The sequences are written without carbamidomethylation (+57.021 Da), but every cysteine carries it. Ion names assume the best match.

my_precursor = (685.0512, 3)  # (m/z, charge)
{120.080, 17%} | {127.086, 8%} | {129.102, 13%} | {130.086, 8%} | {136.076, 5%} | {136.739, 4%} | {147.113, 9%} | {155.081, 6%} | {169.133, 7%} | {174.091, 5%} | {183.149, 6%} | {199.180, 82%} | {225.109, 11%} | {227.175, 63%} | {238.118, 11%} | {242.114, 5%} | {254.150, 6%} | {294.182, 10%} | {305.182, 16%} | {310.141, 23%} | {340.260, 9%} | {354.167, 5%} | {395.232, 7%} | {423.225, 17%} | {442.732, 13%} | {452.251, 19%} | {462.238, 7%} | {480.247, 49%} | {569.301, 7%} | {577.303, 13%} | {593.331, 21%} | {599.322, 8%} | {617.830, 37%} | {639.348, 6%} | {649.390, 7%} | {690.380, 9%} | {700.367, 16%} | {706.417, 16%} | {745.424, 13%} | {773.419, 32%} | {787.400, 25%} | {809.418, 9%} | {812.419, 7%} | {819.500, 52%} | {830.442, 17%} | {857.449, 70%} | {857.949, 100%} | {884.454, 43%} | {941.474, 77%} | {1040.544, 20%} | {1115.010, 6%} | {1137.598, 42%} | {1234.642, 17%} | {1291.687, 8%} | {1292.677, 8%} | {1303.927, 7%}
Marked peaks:
ion	m/z
y1 +K	147.113
y3 +SA	305.182
y4 +F	452.251
y5 +F	599.322
y6 +T	700.367
y7 +S	787.400
y8 +P	884.454
y8²⁺	442.732
y9 +G	941.474
y10 +V	1040.544
y11 +P	1137.598
y11²⁺	569.301
y12 +P	1234.642
y12²⁺	617.830
y17²⁺	857.449
b2 +II	227.175
b3 +I	340.260
b6 +PPD	649.390
b8 +LG	819.500
y1-H2O	129.102
y1-NH3	130.086
y9-H2O²⁺	462.238
a2	199.180
int GP-CO	127.086
int GP	155.081
int GPS	242.114
int PVG	254.150
int PPV	294.182
int PPD	310.141
int IPPD	423.225
int PPDLG	480.247
int PPDLGP	577.303
imm F	120.080
y17²⁺ 13C	857.949
Candidate: IIIPPDLGPPVGPSTFFSAK (prob. 0.98)
PTMs: none; Theoretical neutral mass: 2052.1296 Da; Precursor error: +1.1 ppm; Explained intensity: 81%; Cleavages seen: 14 of 19; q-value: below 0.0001; Order not shown by the fragments: P4-D6, L7-G8, S18-A19

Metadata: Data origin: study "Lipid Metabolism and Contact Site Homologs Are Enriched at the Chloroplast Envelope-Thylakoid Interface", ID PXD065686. Sample from Lathyrus oleraceus. Recorded for this sample: material: chloroplast membrane fraction; extract: sucrose gradient membrane fraction, in-gel tryptic digest. Enzyme used for proteolysis: trypsin. Which instrument? Orbitrap Eclipse.